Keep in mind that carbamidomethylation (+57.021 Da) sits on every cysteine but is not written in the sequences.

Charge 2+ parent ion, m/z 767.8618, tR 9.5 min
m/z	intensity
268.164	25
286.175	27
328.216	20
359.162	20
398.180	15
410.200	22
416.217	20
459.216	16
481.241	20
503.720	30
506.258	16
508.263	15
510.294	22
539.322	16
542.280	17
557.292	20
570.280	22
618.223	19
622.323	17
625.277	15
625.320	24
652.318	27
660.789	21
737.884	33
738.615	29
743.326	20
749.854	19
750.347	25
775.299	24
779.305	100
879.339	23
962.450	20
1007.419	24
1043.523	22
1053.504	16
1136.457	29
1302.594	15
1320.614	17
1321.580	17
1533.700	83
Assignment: ITALEDISTEDGDR
Estimated confidence: 0.90
Mods: none | Theoretical neutral mass: 1533.7158 Da | Mass error: -4.4 ppm | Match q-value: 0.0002 | Protein's organism: Mus musculus | Precursor neutral mass: 1533.709 Da
Assignments:
268.164	25	b3-H2O
286.175	27	b3
328.216	20	?
359.162	20	?
398.180	15	?
410.200	22	?
416.217	20	?
459.216	16	?
481.241	20	?
503.720	30	?
506.258	16	?
508.263	15	?
510.294	22	b5-H2O
539.322	16	?
542.280	17	?
557.292	20	?
570.280	22	?
618.223	19	?
622.323	17	?
625.277	15	y11^2+
625.320	24	b6-H2O
652.318	27	?
660.789	21	y12^2+
737.884	33	?
738.615	29	?
743.326	20	?
749.854	19	?
750.347	25	?
775.299	24	?
779.305	100	y7
879.339	23	?
962.450	20	?
1007.419	24	y9
1043.523	22	?
1053.504	16	?
1136.457	29	y10
1302.594	15	y12-H2O
1320.614	17	y12
1321.580	17	?
1533.700	83	?

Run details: The sample originates from Mus musculus. Proteins were cut into peptides with trypsin.